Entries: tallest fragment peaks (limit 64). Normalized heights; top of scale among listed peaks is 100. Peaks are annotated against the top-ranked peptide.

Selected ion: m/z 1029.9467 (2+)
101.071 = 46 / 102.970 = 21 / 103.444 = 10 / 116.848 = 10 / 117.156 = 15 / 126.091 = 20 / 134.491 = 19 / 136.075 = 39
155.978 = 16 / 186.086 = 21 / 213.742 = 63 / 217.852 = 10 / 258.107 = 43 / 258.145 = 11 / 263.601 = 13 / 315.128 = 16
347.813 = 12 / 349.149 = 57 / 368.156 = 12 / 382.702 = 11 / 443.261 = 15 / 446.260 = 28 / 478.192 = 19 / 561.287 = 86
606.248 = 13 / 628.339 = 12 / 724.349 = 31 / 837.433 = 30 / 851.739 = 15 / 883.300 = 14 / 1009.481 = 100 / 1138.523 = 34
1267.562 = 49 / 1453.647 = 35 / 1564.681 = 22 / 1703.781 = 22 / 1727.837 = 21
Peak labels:
  446.260 y3
  561.287 y4
  724.349 y5
  837.433 y6
  1009.481 y8
  1138.523 y9
  1267.562 y10
  1453.647 y11
  349.149 b3
  478.192 b4
  606.248 b5
  258.145 y2-18
  1564.681 y12-17
  186.086 internal GQ
  258.107 internal QE
  315.128 internal GQE
  101.071 Q immonium
  126.091 K(ac)-17 immonium
  136.075 Y immonium
Sequence: YGQEQWEEGDLYDK[Acetyl]EK 0.99
Modifications: acetylation on K14
Formula: C91H127N21O34
Precursor mass error: -3.2 ppm
Intensity explained: 69%
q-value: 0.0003
Protein: Titin (Ttn, A2ASS6)
Species: Mus musculus
Precursor neutral mass: 2057.879 Da

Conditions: Sampled organism(s): Mus musculus. Sample conditions: genotype: PABPN1 knockdown (shRNA); extract: acetyl-lysine peptide enrichment. The proteins were cleaved with trypsin. Acquired on Q Exactive.